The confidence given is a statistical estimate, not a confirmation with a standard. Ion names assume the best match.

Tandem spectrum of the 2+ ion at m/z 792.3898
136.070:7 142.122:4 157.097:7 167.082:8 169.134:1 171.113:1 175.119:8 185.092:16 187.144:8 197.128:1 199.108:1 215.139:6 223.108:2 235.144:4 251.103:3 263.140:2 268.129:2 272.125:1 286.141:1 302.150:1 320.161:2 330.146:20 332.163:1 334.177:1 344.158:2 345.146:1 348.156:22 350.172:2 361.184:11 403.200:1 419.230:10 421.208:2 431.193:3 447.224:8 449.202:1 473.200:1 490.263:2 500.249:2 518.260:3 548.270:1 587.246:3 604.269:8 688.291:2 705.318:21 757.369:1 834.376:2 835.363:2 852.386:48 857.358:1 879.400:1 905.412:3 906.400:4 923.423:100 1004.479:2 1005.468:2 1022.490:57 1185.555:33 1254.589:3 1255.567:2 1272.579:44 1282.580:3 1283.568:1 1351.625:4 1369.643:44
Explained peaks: 175.119 -> y1; 361.184 -> y3; 604.269 -> y5; 705.318 -> y6; 852.386 -> y7; 923.423 -> y8; 1022.490 -> y9; 1185.555 -> y10; 1272.579 -> y11; 1369.643 -> y12; 215.139 -> b2; 344.158 -> y3-NH3; 473.200 -> y4-NH3; 587.246 -> y5-NH3; 688.291 -> y6-NH3; 834.376 -> y7-H2O; 835.363 -> y7-NH3; 905.412 -> y8-H2O; 906.400 -> y8-NH3; 1004.479 -> y9-H2O; 1005.468 -> y9-NH3; 1255.567 -> y11-NH3; 1351.625 -> y12-H2O; 197.128 -> b2-H2O; 187.144 -> a2; 157.097 -> int. PS-CO; 167.082 -> int. PS-H2O; 171.113 -> int. VA; 185.092 -> int. PS; 199.108 -> int. TP; 223.108 -> int. SY-CO; 235.144 -> int. YV-CO; 251.103 -> int. SY; 263.140 -> int. YV; 268.129 -> int. TPS-H2O; 286.141 -> int. TPS; 302.150 -> int. AFT-H2O; 320.161 -> int. AFT; 330.146 -> int. PSY-H2O; 332.163 -> int. SYV-H2O; 334.177 -> int. YVA; 348.156 -> int. PSY; 350.172 -> int. SYV; 419.230 -> int. VAFT; 421.208 -> int. SYVA; 447.224 -> int. PSYV; 449.202 -> int. TPSY; 518.260 -> int. PSYVA
Putative IDs:
1. ITPSYVAFTNEGER [0.99]
Molecular formula: C70H106N18O24
Calculated monoisotopic mass: 1582.7627 Da
Precursor mass error: +1.5 ppm
Share of listed intensity explained: 94%
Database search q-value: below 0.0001
Source protein: Uncharacterized protein (g.33059, A0A1B6FP92)
Residues: 65-78
Order not shown by the fragments: I1-T2, N10-E11, G12-E13

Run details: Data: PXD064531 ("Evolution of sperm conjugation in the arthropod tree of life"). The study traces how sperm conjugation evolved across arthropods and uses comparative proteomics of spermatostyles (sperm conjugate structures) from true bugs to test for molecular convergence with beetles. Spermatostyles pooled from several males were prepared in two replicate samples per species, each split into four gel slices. Experimental condition: organism: Cuerna striata; material: spermatostyles (pooled from several males); extract: SDS-PAGE gel slice, in-gel tryptic digest; fraction: gel slice 2. The proteins underwent trypsin digestion. Mass spectrometer: Orbitrap Fusion Lumos.